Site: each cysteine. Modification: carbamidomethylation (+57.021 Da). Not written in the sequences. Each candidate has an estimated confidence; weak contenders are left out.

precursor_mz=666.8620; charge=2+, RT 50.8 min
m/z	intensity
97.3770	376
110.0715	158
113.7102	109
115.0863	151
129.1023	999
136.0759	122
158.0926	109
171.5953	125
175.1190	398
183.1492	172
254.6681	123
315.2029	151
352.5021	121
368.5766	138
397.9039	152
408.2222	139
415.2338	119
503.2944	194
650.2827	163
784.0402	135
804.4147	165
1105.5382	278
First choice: KVATEVSDNLTR
Confidence in the match: very likely, 90%
Mods: none
Molecular formula: C55H97N17O21
Calculated monoisotopic mass: 1331.7045 Da
Mass error: +3.7 ppm
Cleavages seen: 4 of 11
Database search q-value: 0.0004
Protein match: Dynein gamma chain, flagellar outer arm (ODA2, Q39575)
Protein's organism: Chlamydomonas reinhardtii
Residues the ladder does not order: K1-V2, A3-E5, V6-D8, N9-T11
What each peak is:
175.1190 y1
503.2944 y4
804.4147 y7
1105.5382 y10
158.0926 y1-NH3

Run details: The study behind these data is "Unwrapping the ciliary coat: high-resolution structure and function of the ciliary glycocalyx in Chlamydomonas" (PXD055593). The sample is from Chlamydomonas reinhardtii. Sample details: strain: M32; genotype: wild type; material: isolated cilia. Enzyme: trypsin. Peptides were fragmented with HCD and the spectra were recorded on Q Exactive HF.